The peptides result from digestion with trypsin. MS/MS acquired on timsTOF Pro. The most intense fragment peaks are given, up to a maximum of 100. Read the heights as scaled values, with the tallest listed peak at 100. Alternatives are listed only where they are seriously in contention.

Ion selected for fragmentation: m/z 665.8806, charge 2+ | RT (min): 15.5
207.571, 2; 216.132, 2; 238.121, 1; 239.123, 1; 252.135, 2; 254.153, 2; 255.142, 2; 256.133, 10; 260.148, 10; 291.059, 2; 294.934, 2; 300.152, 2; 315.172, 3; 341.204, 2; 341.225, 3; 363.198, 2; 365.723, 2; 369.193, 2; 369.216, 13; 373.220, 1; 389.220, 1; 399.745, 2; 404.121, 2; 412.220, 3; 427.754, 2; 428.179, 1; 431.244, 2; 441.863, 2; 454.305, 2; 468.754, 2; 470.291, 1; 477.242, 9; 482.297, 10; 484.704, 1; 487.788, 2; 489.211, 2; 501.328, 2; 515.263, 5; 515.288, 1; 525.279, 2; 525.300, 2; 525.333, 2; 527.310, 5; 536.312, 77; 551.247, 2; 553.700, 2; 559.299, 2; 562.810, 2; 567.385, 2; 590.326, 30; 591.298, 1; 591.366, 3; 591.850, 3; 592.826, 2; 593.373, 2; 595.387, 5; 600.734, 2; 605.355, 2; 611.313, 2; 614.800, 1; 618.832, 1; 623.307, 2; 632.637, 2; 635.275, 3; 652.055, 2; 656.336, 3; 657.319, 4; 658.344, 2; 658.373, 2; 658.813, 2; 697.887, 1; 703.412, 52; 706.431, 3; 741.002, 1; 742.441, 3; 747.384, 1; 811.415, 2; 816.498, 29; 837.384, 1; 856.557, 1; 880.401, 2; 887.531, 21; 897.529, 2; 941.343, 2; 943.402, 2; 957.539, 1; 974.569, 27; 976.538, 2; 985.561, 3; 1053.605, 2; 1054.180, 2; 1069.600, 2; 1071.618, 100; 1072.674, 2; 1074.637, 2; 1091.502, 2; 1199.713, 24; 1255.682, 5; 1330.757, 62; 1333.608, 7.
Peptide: MKPSAILINTSR 99%
Molecular formula: C57H103N17O17S; Calculated monoisotopic mass: 1329.7439 Da; Error: +2.1 ppm; Intensity explained: 75%; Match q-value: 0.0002; Measured neutral mass: 1329.747 Da; Residues whose order the peaks leave open: S11-R12
Interpreted peaks: y3 (363.20), y4 (477.24), y5 (590.33), y6 (703.41), y7 (816.50), y8 (887.53), y9 (974.57), y9²⁺ (487.79), y10 (1071.62), y10²⁺ (536.31), y11 (1199.71), b2 (260.15), b5 (515.26), b10 (1069.60), y7-H2O²⁺ (399.75), y9-NH3 (957.54), y10-H2O (1053.61), y10-H2O²⁺ (527.31), y11-NH3²⁺ (591.85), b6-NH3 (611.31), parent (1330.76), internal PSAI (369.22), internal ILIN (454.31), internal PSAIL (482.30)